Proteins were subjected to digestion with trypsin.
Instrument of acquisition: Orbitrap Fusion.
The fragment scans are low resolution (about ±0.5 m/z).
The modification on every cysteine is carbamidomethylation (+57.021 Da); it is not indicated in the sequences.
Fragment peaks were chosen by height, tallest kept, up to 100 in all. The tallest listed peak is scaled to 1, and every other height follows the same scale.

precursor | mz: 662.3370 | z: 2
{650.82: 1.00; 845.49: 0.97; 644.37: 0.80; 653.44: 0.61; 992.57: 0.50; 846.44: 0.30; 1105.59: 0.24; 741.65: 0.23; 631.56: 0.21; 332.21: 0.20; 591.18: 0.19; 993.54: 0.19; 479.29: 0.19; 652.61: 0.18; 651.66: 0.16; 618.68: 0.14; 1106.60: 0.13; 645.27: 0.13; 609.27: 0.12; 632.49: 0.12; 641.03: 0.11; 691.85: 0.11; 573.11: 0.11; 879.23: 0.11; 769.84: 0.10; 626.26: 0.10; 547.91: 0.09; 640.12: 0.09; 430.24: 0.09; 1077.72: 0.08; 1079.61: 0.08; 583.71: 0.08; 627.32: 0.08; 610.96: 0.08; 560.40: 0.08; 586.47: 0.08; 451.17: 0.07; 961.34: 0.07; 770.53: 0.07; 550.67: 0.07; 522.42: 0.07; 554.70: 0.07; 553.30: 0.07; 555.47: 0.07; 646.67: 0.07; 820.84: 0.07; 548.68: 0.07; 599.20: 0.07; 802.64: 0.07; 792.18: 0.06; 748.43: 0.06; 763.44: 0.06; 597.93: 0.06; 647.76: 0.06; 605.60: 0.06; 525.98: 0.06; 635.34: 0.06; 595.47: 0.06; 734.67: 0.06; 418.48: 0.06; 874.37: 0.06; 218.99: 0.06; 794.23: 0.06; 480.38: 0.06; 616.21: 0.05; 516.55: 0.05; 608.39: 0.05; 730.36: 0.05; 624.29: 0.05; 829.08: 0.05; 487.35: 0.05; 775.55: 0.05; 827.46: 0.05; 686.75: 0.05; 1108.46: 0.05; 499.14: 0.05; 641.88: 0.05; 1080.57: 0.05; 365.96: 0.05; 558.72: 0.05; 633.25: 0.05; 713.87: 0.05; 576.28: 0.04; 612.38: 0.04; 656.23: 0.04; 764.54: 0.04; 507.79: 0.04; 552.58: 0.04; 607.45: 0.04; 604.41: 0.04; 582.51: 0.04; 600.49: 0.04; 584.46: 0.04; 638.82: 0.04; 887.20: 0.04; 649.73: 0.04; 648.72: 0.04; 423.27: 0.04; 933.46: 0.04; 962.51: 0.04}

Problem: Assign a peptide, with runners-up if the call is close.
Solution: SMLFPLLMEDK 99%

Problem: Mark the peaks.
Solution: 332.21 b3 | 479.29 b4 | 480.38 b4 isotope | 576.28 b5 | 635.34 y5 | 653.44 p-H2O 2+ | 748.43 y6 | 802.64 b7 | 827.46 y7-H2O | 845.49 y7 | 846.44 y7 isotope | 933.46 b8 | 992.57 y8 | 993.54 y8 isotope | 1105.59 y9 | 1106.60 y9 isotope

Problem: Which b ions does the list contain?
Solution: b3, b4, b5, b7 and b8.

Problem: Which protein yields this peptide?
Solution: 3-hydroxyacyl-CoA dehydrogenase (KP509_02G107100, A0A8T2VD16), residues 562 to 572.

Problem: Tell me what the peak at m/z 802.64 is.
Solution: The peak at m/z 802.64 belongs to b7, i.e. the first 7 residues (SMLFPLL), charge 1+.